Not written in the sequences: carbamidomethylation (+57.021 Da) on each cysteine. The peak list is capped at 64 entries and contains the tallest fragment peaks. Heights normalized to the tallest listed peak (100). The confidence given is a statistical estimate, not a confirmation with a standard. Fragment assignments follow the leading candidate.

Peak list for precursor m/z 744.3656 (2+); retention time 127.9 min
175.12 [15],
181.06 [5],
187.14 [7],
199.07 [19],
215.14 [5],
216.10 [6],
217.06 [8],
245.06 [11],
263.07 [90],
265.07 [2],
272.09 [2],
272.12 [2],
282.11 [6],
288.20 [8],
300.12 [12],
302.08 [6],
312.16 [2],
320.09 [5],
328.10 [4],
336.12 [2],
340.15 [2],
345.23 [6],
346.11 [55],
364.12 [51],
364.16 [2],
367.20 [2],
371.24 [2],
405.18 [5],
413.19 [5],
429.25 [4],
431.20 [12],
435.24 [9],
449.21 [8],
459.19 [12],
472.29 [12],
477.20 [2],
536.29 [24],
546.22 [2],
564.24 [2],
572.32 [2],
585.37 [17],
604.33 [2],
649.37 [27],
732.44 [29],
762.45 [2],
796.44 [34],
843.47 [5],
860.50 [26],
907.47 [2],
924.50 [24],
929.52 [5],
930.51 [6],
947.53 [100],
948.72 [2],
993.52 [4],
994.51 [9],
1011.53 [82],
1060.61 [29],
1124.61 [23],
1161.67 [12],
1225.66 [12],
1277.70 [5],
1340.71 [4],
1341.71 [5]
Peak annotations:
y(1) +R	175.12
y(2) +I	288.20
y(3) +M[Oxidation]	435.24
y(4) +T	536.29
y(5) +L	649.37
y(6) +F	796.44
y(7) +Q	924.50
y(8) +S	1011.53
y(9) +I	1124.61
y(10) +T	1225.66
b(2) +M[Oxidation]D	263.07
b(3) +T	364.12
b(4) +I	477.20
b(5) +S	564.24
y(3)-CH4SO	371.24
y(4)-CH4SO	472.29
y(5)-CH4SO	585.37
y(6)-CH4SO	732.44
y(7)-CH4SO	860.50
y(7)-NH3	907.47
y(8)-CH4SO	947.53
y(8)-H2O	993.52
y(8)-NH3	994.51
y(9)-CH4SO	1060.61
y(10)-CH4SO	1161.67
y(10)-H2O++	604.33
b(2)-CH4SO	199.07
b(2)-H2O	245.06
b(3)-CH4SO	300.12
b(3)-H2O	346.11
b(4)-H2O	459.19
b(5)-H2O	546.22
a(3)	336.12
a(4)	449.21
internal-TI-CO	187.14
internal-TI	215.14
internal-SQ	216.10
Top candidate: M[Oxidation]DTISQFLTM[Oxidation]IR, probability 99%
Elemental formula: C63H106N16O21S2 | Theoretical neutral mass: 1486.7160 Da | Mass error: +0.4 ppm | Matched intensity: 87% | Cleavages seen: 10 of 11 | Protein: Small ribosomal subunit protein uS8 (rpsH, Q6MJ26) | Taxon: Bdellovibrio bacteriovorus | Observed mass: 1486.717 Da | Stretches of unproven order: M1-D2

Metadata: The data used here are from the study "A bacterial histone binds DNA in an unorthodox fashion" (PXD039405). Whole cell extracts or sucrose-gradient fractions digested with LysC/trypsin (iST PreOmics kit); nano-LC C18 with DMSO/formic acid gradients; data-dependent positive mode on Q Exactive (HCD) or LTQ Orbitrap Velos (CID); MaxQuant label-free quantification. Conditions of this sample: organism: Bdellovibrio bacteriovorus; material: cells; extract: whole cell extract; method: Q Exactive, HCD, 120 min gradient. Digestion of the proteins employed trypsin. Acquired with HCD fragmentation.